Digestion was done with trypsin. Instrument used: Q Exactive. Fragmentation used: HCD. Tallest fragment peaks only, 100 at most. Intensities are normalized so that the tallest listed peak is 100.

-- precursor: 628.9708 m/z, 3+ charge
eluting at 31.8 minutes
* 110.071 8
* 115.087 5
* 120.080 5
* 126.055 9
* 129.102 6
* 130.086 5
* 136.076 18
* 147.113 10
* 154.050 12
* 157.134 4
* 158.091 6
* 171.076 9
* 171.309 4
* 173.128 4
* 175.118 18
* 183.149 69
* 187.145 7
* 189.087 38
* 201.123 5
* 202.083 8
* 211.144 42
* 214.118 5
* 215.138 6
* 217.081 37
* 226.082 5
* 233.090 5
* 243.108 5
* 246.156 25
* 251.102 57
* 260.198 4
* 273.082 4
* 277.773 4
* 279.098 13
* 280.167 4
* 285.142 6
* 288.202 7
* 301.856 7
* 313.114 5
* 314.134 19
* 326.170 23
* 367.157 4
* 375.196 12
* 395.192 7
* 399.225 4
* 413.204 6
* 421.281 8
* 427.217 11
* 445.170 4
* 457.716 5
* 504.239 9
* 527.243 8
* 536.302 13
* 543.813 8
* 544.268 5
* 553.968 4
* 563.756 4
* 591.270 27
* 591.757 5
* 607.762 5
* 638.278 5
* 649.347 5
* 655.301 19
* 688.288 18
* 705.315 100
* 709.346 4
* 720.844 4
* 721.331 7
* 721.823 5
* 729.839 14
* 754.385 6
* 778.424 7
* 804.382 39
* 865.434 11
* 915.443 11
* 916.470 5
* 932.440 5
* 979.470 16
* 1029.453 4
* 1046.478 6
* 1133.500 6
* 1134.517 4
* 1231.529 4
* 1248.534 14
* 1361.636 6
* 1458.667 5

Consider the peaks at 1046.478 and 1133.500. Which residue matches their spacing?
Taking the difference yields 87.022, in agreement with serine (S), residue mass 87.032.

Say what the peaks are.
y(1) at 175.118 | y(2) at 246.156 | y(3) at 375.196 | y(4) at 504.239 | y(5) at 591.270 | y(6) at 705.315 | y(7) at 804.382 | y(8) at 932.440 | y(9) at 1046.478 | y(10) at 1133.500 | y(11) at 1248.534 | y(12) at 1361.636 | y(13) at 1458.667 | y(13)++ at 729.839 | b(2) at 217.081 | b(3) at 314.134 | b(4) at 427.217 | y(1)-NH3 at 158.091 | y(6)-NH3 at 688.288 | y(8)-H2O++ at 457.716 | y(9)-NH3 at 1029.453 | y(11)-NH3 at 1231.529 | y(13)-H2O++ at 720.844 | y(13)-NH3++ at 721.331 | a(2) at 189.087 | a(4) at 399.225 | int PL-CO at 183.149 | int SN at 202.083 | int PL at 211.144 | int VN at 214.118 | int NQ at 243.108 | int PLD at 326.170 | int PLDS at 413.204 | int PLPL at 421.281 | int PLDSN at 527.243 | int PLPLD at 536.302 | int PLDSNQ at 655.301

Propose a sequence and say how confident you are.
1) SEPLPLDSNQVNSEEAR (prob. 0.99)

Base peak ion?
m/z 705.315 represents y(6), namely the last 6 residues (NSEEAR), charge 1+.

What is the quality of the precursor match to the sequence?
Theoretical m/z 628.9693; mass error +2.4 ppm.